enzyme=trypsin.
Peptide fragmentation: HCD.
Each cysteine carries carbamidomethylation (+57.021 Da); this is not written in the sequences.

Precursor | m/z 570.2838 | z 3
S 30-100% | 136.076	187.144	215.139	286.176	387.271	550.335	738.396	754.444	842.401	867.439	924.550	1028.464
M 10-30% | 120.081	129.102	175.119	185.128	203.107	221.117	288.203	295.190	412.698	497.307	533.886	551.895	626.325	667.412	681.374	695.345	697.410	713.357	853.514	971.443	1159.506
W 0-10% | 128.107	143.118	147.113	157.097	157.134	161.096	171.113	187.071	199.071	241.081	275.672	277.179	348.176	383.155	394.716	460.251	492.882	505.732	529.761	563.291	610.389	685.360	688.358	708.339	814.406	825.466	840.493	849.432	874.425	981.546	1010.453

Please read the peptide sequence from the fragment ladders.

With a charge of 3+, the precursor at m/z 570.2838 amounts to 1707.830 Da as a neutral molecule.

We read the y series from the C-terminus, starting from water plus a proton (19.018):
y1 175.119: +156.101 = R
y2 288.203: +113.084 = L/I
y3 387.271: +99.068 = V
y4 550.335: +163.064 = Y
y5 681.374: +131.039 = M
y6 738.396: +57.022 = G
y7 867.439: +129.043 = E
Step from the final y ion to the whole peptide (MH+): 841.40 = residues not identified by this step

The b series is read from the N-terminus and starts from a proton (1.007):
b 626.325: +625.318 = residues not identified by this step
b 713.357: +87.032 = S
b 842.401: +129.044 = E
b 971.443: +129.042 = E
b 1028.464: +57.021 = G
b 1159.506: +131.042 = M

Result: [625.318 Da]SEEGMYVLR, incomplete where a mass is shown. L = Leu or Ile.

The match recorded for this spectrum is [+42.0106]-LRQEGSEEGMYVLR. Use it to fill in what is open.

625.318 = [+42.0106]-LRQEG (calculated 625.318)
Peptide mass: 1707.825 Da (calculated).

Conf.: 0.99
Peak identities: 550.335 y4 | 738.396 y6 | 1028.464 b9 | 842.401 b7 | 387.271 y3 | 136.076 imm(Y) | 867.439 y7 | 713.357 b6 | 626.325 b5 | 288.203 y2 | 681.374 y5 | 175.119 y1 | 695.345 b6-H2O | 971.443 b8 | 1159.506 b10 | 412.698 b7-H2O^2 | 814.406 a7 | 685.360 a6 | 849.432 y7-H2O | 275.672 y4^2 | 187.071 int. EG | 348.176 b6-H2O^2 | 128.107 a1 | 505.732 b9-H2O^2 | 1010.453 b9-H2O